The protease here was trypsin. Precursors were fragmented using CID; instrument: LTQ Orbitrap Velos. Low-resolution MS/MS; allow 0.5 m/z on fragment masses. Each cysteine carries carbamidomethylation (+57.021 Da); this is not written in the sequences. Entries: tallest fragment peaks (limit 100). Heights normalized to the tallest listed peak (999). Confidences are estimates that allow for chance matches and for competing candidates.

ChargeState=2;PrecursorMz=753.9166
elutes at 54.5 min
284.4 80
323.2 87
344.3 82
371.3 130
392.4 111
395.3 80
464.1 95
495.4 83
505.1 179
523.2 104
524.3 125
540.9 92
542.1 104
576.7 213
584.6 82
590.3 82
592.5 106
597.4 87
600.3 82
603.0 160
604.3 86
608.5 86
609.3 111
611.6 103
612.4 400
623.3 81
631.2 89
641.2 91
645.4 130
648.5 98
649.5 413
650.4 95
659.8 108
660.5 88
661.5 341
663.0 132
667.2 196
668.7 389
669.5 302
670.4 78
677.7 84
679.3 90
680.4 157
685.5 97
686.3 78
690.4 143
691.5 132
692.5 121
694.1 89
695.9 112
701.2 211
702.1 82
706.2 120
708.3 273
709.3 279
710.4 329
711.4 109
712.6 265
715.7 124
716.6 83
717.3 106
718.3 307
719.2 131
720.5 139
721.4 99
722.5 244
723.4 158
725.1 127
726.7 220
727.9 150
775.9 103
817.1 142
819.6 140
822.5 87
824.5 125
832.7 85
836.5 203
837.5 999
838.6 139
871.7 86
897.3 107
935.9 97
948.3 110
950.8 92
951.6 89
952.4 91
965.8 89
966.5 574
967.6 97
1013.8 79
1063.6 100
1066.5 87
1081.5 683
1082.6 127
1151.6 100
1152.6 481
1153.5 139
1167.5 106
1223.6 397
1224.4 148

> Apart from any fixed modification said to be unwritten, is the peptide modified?
Yes. The peptide carries the following: a heavy SILAC label on K14 and a heavy SILAC label on R15.

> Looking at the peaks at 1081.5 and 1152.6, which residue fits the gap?
They sit 71.1 apart, and that matches alanine (A) (residue mass 71.0).

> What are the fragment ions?
837.5 = y8, 1081.5 = y10, 966.5 = y9, 1152.6 = y11, 649.5 = y6, 612.4 = y12^2, 1223.6 = y12, 668.7 = y13^2, 1224.4 = y12 M+1, 1153.5 = y11 M+1, 838.6 = y8 M+1, 1082.6 = y10 M+1, 523.2 = b6-18, 967.6 = y9 M+1, 650.4 = y6 M+1

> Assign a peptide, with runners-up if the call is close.
GILAADESTGSIAK[+8.0142]R[+10.0083]
Match confidence: very strong, 99%
Runners-up: none

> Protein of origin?
Fructose-bisphosphate aldolase A (ALDOA, P04075), residues 29 to 43.

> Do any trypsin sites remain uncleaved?
None were missed.